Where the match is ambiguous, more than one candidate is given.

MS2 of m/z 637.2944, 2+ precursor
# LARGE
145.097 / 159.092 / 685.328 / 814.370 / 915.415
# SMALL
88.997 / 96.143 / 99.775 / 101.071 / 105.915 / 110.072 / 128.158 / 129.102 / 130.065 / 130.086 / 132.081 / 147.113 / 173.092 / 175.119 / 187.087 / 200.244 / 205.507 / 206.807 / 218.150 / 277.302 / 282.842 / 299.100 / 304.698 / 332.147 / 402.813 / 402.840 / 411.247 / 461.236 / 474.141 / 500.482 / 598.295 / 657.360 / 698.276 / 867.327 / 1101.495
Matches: {"TAWTESHNEAK": "confident"}
Modified residues: none | Elemental formula: C54H80N16O20 | Calculated mass: 1272.5735 Da | Error: +0.6 ppm | Matched intensity: 73% | Bond coverage: 8 of 10 | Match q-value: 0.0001 | Stretches of unproven order: T1-A2, N8-E9
Marked peaks: 147.11 (y1), 218.15 (y2), 461.24 (y4), 598.30 (y5), 685.33 (y6), 814.37 (y7), 915.42 (y8), 1101.50 (y9), 173.09 (b2), 129.10 (y1-H2O), 130.09 (y1-NH3), 145.10 (a2), 110.07 (imm. H), 159.09 (imm. W)

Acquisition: The sample was taken from Schistosoma mansoni. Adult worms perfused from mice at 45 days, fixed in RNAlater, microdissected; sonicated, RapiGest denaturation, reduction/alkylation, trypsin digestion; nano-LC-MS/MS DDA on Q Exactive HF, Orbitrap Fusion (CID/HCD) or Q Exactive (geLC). Sample details: material: esophageal fragment; time: adult, 45 days after mouse infection. Digestion protease: trypsin.